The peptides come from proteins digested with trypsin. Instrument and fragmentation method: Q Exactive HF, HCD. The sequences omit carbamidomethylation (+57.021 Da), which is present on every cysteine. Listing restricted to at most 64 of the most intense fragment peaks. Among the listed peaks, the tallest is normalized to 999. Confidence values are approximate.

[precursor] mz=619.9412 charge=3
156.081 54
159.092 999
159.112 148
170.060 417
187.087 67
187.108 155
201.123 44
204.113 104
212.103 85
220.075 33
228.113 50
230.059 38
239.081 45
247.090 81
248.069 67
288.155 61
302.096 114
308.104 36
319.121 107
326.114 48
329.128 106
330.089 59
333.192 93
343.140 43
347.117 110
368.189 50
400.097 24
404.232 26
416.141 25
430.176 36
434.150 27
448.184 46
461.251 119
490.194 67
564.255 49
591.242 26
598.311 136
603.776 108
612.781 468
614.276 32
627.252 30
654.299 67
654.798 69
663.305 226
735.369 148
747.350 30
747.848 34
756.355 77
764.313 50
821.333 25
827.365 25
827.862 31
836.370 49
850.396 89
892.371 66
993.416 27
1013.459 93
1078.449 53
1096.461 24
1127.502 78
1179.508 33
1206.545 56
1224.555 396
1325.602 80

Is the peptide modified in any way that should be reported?
None.

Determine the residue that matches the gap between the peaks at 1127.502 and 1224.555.
The match is proline (P): gap 97.053, residue mass 97.053.

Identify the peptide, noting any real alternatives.
1. WCSVTPNYDHHGAWK [near certain, 99%]

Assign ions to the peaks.
159.09 imm. W, 159.11 int. SV-CO, 187.11 int. SV, 201.12 int. VT, 212.10 int. PN, 220.08 int. CS-CO, 230.06 int. CS-H2O, 248.07 int. CS, 288.16 int. SVT, 319.12 a2+, 333.19 y2+, 347.12 b2+, 368.19 y6++, 404.23 y3+, 416.14 b3-H2O+, 434.15 b3+, 448.18 int. CSVT, 461.25 y4+, 490.19 int. PNYD, 564.26 y9++, 598.31 y5+, 603.78 y10-H2O++, 612.78 y10++, 627.25 int. PNYDH, 654.30 y11-H2O++, 654.80 y11-NH3++, 663.31 y11++, 735.37 y6+, 747.35 y13-H2O++, 747.85 y13-NH3++, 756.36 y13++, 764.31 int. PNYDHH, 827.86 y14-NH3++, 836.37 y14++, 850.40 y7+, 1013.46 y8+, 1127.50 y9+, 1206.55 y10-H2O+, 1224.56 y10+, 1325.60 y11+

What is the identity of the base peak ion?
The m/z 159.092 peak is imm. W, meaning the immonium ion of tryptophan.

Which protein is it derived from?
Seminal plasma protein HSP-1 (P81121), residues 104 to 118; the same sequence is also encoded elsewhere (other genes: 3).